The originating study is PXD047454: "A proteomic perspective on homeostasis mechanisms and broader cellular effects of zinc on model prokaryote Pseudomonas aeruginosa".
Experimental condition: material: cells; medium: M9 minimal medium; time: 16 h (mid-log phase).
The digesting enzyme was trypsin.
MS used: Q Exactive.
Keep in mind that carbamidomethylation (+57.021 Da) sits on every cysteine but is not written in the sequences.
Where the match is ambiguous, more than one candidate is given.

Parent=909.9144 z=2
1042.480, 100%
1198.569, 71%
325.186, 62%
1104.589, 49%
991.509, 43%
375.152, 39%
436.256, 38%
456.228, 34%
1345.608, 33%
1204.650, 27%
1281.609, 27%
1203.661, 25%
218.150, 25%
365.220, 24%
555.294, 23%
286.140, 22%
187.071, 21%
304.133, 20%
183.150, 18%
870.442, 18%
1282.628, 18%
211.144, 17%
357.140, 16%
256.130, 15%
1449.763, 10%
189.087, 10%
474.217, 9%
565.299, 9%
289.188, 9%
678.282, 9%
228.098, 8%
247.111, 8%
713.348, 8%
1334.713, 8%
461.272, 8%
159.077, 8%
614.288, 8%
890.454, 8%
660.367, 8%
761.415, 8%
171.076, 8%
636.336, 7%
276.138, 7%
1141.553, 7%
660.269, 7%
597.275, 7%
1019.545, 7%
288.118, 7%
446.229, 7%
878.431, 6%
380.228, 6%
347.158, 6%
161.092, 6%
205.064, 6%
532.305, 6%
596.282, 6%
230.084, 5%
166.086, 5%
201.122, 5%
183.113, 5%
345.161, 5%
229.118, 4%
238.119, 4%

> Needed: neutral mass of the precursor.
The calculation (m/z − 1.00728) × 2 returns 1817.814 Da.

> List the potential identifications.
{"STGEVM(+15.99)GVGDSFAEAFAK": "firm"}

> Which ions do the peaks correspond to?
- y2+, 218.150
- y3+, 365.220
- y4+, 436.256
- y5+, 565.299
- y6+, 636.336
- y8+, 870.442
- y10+, 1042.480
- y11+, 1141.553
- y12+, 1198.569
- y13+, 1345.608
- b2+, 189.087
- b4+, 375.152
- b5+, 474.217
- b7+, 678.282
- y2-NH3+, 201.122
- y13-CH4SO+, 1281.609
- b2-H2O+, 171.076
- b3-H2O+, 228.098
- b4-H2O+, 357.140
- b7-H2O+, 660.269
- b8-CH4SO+, 713.348
- a2+, 161.092
- a4+, 347.158
- internal GE, 187.071
- internal M(+15.99)G, 205.064
- internal EV, 229.118
- internal VM(+15.99), 247.111
- internal GEV, 286.140
- internal TGE, 288.118
- internal VM(+15.99)G, 304.133
Probable co-eluting peptide: SAPLNMVITETGAATAAAK, 2+, precursor 908.98. Ions: b2+ 159.077, b3+ 256.130, y3+ 289.188, y5+ 461.272, y8+ 660.367, y9+ 761.415, y10+ 890.454, y11+ 991.509, y12+ 1104.589, y13+ 1203.661